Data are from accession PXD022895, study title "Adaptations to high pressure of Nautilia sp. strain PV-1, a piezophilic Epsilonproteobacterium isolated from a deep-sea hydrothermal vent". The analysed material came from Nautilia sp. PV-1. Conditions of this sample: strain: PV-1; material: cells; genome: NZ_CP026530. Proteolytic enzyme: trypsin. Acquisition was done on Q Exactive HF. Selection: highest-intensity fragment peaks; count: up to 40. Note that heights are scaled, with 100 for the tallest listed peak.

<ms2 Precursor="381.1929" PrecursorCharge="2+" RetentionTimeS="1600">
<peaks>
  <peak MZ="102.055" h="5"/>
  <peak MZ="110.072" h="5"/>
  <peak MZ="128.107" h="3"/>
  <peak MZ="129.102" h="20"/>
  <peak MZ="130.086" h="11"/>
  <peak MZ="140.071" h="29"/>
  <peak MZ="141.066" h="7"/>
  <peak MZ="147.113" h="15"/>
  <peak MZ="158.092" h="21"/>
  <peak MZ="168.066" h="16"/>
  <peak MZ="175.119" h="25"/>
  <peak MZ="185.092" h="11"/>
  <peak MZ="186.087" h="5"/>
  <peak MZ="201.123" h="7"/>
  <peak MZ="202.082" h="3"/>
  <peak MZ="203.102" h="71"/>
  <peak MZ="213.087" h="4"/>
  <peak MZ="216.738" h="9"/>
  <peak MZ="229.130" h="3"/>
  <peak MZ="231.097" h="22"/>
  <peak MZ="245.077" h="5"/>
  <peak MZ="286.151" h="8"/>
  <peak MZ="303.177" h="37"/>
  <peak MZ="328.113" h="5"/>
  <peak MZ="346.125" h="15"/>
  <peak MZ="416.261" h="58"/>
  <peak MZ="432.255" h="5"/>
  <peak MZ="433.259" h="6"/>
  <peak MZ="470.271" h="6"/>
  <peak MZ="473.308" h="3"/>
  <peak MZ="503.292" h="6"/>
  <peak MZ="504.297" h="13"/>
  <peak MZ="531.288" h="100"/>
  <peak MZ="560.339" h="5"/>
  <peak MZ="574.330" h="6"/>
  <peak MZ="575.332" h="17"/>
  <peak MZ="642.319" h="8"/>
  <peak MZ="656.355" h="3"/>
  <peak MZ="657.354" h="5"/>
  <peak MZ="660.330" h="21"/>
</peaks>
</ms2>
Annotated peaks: y1 +R at 175.12, y3 +GA at 303.18, y4 +I at 416.26, y5 +D at 531.29, y6 +E at 660.33, b2 +TE at 231.10, b3 +D at 346.13, y1-NH3 at 158.09, y2-NH3 at 229.13, y3-NH3 at 286.15, y6-H2O at 642.32, b2-H2O at 213.09, b3-H2O at 328.11, a2 at 203.10, int. ED at 245.08, imm. E at 102.06
Best hit: TEDIGAR
Posterior probability: 99%
Protein: Heat shock protein HslVU, ATPase subunit HslU (hslU, B9L5M3)
Precursor neutral mass: 760.371 Da
Stretches of unproven order: G5-A6